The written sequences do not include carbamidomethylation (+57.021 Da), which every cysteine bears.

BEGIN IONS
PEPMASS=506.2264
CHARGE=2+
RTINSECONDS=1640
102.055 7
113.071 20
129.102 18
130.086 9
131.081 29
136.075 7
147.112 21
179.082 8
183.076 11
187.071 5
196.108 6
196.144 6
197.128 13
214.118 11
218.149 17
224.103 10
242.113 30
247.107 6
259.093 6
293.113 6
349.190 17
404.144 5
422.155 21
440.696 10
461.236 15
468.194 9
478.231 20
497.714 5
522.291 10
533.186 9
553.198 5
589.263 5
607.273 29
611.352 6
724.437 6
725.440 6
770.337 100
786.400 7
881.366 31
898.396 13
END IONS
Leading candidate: (+42.01)-AQYEEMAK
Confidence: very high, 99%
Molecular formula: C43H66N10O16S
Theoretical neutral mass: 1010.4379 Da
Mass error: +0.3 ppm
Share of listed intensity explained: 70%
Bonds covered: 7 of 7
Taxon: Homo sapiens
Precursor neutral mass: 1010.438 Da
Order taken from the database: none
Peak labels: 770.337 -> y6, 881.366 -> y7-NH3, 242.113 -> b2, 607.273 -> y5, 422.155 -> int(YEE), 147.112 -> y1, 478.231 -> y4, 129.102 -> y1-H2O, 218.149 -> y2, 349.190 -> y3, 898.396 -> y7, 214.118 -> a2, 440.696 -> y7-H2O++, 224.103 -> b2-H2O, 130.086 -> y1-NH3, 102.055 -> immonium E, 136.075 -> immonium Y, 259.093 -> int(EE), 293.113 -> int(YE), 589.263 -> y5-H2O, 497.714 -> parent-NH3++, 404.144 -> int(YEE-H2O), 553.198 -> int(YEEM)

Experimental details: Origin (species): Homo sapiens. The enzyme used for digestion was trypsin. The experiment used HCD for fragmentation.